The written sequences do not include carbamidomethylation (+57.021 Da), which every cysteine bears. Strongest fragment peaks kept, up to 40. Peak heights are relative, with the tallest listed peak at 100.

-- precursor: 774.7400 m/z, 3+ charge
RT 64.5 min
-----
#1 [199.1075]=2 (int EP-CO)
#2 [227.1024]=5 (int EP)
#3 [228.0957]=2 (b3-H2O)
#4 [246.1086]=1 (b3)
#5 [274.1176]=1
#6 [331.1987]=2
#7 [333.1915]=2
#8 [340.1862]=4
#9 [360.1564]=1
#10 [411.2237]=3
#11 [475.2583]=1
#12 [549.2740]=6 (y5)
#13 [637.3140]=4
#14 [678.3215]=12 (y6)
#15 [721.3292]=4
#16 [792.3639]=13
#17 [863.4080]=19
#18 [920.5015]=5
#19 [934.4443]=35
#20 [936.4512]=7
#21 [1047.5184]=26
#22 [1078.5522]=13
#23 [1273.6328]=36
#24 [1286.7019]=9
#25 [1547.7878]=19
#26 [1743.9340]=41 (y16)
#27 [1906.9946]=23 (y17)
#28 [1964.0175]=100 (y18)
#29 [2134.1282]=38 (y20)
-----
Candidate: TSGLGYSIIRPGTLLDEPGGYR [0.90]
Elemental formula: C103H164N28O33
Monoisotopic mass: 2321.2016 Da
Error: -1.5 ppm
Bond coverage: 7 of 21
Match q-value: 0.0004
Probably co-isolated: WSPELAAACEVWK, 2+, precursor 773.87. Ions: 274.1176 [b2] | 333.1915 [y2] | 721.3292 [y5] | 792.3639 [y6] | 863.4080 [y7] | 934.4443 [y8]

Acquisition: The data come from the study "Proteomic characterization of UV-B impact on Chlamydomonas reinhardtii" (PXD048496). The specimen is from Chlamydomonas reinhardtii. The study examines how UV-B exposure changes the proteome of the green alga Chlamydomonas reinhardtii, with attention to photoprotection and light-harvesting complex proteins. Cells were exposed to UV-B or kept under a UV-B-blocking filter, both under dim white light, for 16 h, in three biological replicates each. Conditions of this sample: material: cells, membrane-enriched pellet; treatment: UV-B; time: 16 h; medium: High Salt Medium. Digestion enzyme: trypsin. MS instrument: Q Exactive HF.